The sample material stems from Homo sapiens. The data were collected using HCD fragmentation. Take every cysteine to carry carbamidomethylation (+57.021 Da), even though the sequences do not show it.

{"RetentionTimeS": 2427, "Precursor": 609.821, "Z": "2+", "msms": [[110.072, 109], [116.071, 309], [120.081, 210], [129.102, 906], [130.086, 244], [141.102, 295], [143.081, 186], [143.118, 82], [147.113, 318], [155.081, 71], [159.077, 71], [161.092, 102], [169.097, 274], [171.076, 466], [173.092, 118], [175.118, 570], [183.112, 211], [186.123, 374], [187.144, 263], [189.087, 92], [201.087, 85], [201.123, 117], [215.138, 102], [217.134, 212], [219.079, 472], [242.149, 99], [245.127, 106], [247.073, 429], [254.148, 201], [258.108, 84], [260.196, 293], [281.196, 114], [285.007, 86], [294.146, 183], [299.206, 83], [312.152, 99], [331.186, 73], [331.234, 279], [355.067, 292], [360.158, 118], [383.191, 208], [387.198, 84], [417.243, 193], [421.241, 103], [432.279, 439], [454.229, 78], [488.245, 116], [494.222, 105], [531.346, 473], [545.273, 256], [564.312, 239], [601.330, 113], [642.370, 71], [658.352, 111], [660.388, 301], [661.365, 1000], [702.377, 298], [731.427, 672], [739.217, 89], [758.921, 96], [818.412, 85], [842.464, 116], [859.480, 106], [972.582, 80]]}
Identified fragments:
129.102: y1-18
130.086: y1-17
147.113: y1
219.079: a2
247.073: b2
260.196: y2
331.234: y3
360.158: b3
421.241: y8-18^2
432.279: y4
531.346: y5
642.370: y6-18
660.388: y6
731.427: y7
842.464: y8-17
859.480: y8
972.582: y9
Call: DMLQAEVTALK (prob. 99%)
Modifications: none; Explained intensity: 38%; Backbone bonds with an ion: 9 of 10; Protein match: Guanine nucleotide exchange factor for Rab-3A (RAB3IL1, Q8TBN0); Protein positions: 148-158; Species: Homo sapiens; Precursor neutral mass: 1217.627 Da